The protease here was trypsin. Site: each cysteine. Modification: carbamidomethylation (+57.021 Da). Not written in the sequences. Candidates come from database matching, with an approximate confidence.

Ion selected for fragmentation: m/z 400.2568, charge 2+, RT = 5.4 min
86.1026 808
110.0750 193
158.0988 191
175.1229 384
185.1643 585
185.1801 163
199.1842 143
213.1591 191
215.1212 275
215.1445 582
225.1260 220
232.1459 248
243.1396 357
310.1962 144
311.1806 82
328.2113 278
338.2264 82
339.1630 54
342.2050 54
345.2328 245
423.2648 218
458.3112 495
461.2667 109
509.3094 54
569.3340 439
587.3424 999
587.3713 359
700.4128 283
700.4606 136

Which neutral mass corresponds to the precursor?
798.499 Da, obtained as 2 × (m/z − 1.00728).

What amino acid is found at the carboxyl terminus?
Arginine (R).

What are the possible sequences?
* VIEILGR [99%]

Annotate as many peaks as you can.
y1-NH3 158.10; y1 175.12; a2 185.16; b2 213.16; y2-NH3 215.12; IE-CO internal 215.14; IE-H2O internal 225.13; y2 232.15; IE internal 243.14; y3-NH3 328.21; b3 342.21; y3 345.23; y4 458.31; y5-H2O 569.33; y5 587.34; y6 700.41

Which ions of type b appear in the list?
b2 and b3.

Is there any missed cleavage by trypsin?
No missed cleavages.